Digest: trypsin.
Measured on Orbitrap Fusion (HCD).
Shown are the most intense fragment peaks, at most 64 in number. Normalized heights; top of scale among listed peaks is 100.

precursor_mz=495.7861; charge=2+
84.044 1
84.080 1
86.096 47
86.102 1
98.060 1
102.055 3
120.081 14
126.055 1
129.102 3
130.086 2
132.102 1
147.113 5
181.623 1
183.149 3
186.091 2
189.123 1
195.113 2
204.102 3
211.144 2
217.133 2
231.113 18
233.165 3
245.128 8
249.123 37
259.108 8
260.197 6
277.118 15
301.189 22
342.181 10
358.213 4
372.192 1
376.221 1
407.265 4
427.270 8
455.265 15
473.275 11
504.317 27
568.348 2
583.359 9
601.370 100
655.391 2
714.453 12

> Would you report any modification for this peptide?
No, none.

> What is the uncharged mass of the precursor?
Result 989.558 Da; calc: (m/z − 1.00728) × 2.

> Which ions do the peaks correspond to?
147.11 = y1 +K | 260.20 = y2 +I | 407.27 = y3 +F | 504.32 = y4 +P | 601.37 = y5 +P | 301.19 = y5++ | 714.45 = y6 +L | 277.12 = b2 +EF | 129.10 = y1-H2O | 130.09 = y1-NH3 | 259.11 = b2-H2O | 372.19 = b3-H2O | 102.06 = a1 | 249.12 = a2 | 183.15 = internal-LP-CO | 195.11 = internal-PP | 211.14 = internal-LP | 217.13 = internal-PF-CO | 245.13 = internal-PF | 342.18 = internal-PPF | 358.21 = internal-FLP | 455.27 = internal-FLPP | 84.04 = immonium E-H2O | 84.08 = immonium K-NH3 | 86.10 = immonium L/I | 120.08 = immonium F

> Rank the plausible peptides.
  EFLPPFIK	almost certain, 99%

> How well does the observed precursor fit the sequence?
Theory gives m/z 495.7866; the error is then -1.0 ppm.

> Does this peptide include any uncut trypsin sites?
Count: 0.